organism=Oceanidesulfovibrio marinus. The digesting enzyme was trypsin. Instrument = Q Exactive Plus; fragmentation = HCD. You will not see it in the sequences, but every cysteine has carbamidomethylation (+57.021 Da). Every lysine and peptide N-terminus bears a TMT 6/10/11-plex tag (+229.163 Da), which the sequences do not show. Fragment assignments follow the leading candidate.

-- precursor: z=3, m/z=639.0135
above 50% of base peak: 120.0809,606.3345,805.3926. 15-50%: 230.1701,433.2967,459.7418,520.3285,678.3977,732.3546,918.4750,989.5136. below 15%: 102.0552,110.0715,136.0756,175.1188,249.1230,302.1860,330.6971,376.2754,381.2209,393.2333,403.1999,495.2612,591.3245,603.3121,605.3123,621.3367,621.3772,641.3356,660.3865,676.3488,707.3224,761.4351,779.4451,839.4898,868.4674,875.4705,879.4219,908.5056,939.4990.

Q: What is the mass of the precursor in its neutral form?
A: That works out to 1914.019 Da: (m/z − 1.00728) × 3.

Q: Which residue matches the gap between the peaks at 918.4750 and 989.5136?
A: Delta = 71.0386; match: alanine (A) (residue mass 71.0371).

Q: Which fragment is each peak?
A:
F immonium 120.0809
b5 805.3926
y2 433.2967
y5 678.3977
b7 989.5136
y3 520.3285
cleaved tag 230.1701
b6 918.4750
y1 376.2754
y6 779.4451
b1 393.2333
y4 621.3772
y5-H2O 660.3865
b3 605.3123
E immonium 102.0552
b4 676.3488
y6-H2O 761.4351
y5-H2O²⁺ 330.6971
int FT 249.1230
Y immonium 136.0756
y4-H2O²⁺ 302.1860
y6-H2O²⁺ 381.2209
y7-H2O 908.5056

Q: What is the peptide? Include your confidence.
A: YPDAELAFTGTSGK [near certain, 99%]
Probably co-isolated: MQNEFVANISHELR (3+, m/z 639.67): y1 175.1188, b3 603.3121, y5 641.3356, b4 732.3546, y7 868.4674, b5 879.4219, y8 939.4990